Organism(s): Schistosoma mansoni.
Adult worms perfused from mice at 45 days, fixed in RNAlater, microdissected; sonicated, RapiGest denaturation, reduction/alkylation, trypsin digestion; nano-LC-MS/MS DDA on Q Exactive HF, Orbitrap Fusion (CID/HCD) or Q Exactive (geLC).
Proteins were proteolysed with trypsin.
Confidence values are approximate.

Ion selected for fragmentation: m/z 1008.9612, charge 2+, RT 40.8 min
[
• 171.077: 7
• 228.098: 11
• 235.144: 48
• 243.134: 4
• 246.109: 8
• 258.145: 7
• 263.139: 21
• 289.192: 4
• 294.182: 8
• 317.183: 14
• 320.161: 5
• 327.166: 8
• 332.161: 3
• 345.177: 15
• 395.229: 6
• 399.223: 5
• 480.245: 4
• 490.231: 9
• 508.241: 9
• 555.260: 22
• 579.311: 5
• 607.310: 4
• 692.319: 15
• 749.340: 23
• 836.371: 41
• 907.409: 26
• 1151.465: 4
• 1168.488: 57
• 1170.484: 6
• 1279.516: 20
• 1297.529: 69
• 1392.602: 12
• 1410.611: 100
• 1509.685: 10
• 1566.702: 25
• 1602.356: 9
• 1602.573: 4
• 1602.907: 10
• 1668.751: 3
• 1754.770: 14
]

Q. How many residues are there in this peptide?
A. The peptide has 18 residues.

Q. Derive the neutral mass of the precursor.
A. By the relation M = (m/z − 1.00728) × 2, M is 2015.908 Da.

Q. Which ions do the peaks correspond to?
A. 294.182: y2 +FK, 395.229: y3 +T, 555.260: y4 +C(cam), 692.319: y5 +H, 749.340: y6 +G, 836.371: y7 +S, 907.409: y8 +A, 1168.488: y10 +C(cam)T, 1297.529: y11 +E, 1410.611: y12 +L, 1509.685: y13 +V, 1566.702: y14 +G, 1754.770: y16 +ST, 263.139: b2 +YV, 508.241: b5 +STG, 607.310: b6 +V, 1151.465: y10-NH3, 1279.516: y11-H2O, 1392.602: y12-H2O, 332.161: b3-H2O, 490.231: b5-H2O, 235.144: a2, 480.245: a5, 579.311: a6, 228.098: internal STG-H2O, 243.134: internal LE, 246.109: internal STG, 258.145: internal TGV, 345.177: internal VSTG, 399.223: internal GVLE

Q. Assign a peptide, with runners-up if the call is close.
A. YVSTGVLEC(cam)TASGHC(cam)TFK 0.99

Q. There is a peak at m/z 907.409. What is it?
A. At m/z 907.409: y8, corresponding to the last 8 residues (ASGHCTFK), charge 1+.

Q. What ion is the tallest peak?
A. m/z 1410.611: y12, the last 12 residues (LECTASGHCTFK), charge 1+.